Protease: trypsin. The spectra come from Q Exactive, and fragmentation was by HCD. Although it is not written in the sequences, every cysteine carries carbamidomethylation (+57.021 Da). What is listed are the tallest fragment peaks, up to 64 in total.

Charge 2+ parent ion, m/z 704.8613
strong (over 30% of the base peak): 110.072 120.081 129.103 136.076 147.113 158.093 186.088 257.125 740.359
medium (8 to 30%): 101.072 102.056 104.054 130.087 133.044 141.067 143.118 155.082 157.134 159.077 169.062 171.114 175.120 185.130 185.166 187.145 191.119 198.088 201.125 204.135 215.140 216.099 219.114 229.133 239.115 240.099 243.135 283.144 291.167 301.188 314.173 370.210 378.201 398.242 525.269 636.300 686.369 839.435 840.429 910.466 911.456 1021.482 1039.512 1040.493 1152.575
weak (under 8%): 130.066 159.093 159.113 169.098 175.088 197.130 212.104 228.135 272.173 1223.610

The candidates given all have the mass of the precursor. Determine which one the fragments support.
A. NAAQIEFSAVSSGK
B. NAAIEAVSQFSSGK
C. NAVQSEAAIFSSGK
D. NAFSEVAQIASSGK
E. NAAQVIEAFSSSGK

B

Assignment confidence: 99%
Peak annotations:
101.072: immonium Q
102.056: immonium E
120.081: immonium F
129.103: y(1)-18
130.087: y(1)-17
143.118: int AV-28
147.113: y(1)
157.134: int AI-28
158.093: a(2)
169.062: b(2)-17
171.114: int AV
185.130: int AI
186.088: b(2)
198.088: int SQ-18
204.135: y(2)
215.140: int IE-28
216.099: int SQ
229.133: a(3)
239.115: b(3)-18
240.099: b(3)-17
243.135: int IE
257.125: b(3)
291.167: y(3)
314.173: int AIE
370.210: b(4)
378.201: y(4)
525.269: y(5)
636.300: y(6)-17
740.359: y(7)
839.435: y(8)
910.466: y(9)
1039.512: y(10)